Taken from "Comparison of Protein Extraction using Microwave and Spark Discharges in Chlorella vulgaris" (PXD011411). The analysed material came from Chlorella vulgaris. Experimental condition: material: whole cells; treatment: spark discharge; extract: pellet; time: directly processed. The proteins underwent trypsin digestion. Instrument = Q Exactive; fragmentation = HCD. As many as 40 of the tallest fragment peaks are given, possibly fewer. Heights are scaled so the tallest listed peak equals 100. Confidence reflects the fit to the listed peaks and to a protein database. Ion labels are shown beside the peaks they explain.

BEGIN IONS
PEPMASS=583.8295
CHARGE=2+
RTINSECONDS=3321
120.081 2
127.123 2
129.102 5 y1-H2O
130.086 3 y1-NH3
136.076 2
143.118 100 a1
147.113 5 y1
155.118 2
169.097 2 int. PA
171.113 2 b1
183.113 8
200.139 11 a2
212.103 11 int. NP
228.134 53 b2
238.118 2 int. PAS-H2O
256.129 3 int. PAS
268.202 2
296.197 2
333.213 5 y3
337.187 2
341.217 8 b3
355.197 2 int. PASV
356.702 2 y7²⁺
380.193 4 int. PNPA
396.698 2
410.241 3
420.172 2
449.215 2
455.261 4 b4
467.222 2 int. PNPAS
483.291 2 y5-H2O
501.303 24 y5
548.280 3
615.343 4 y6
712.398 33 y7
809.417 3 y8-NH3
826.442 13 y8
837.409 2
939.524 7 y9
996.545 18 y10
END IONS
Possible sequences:
1. [+57.0215]-IGLNPNPASVK, 0.85
2. something else, 0.15
PTMs: carbamidomethylation on the N-terminus
Formula: C51H87N15O16
Mass error: -0.9 ppm
Share of listed intensity explained: 90%
Neutral mass: 1165.644 Da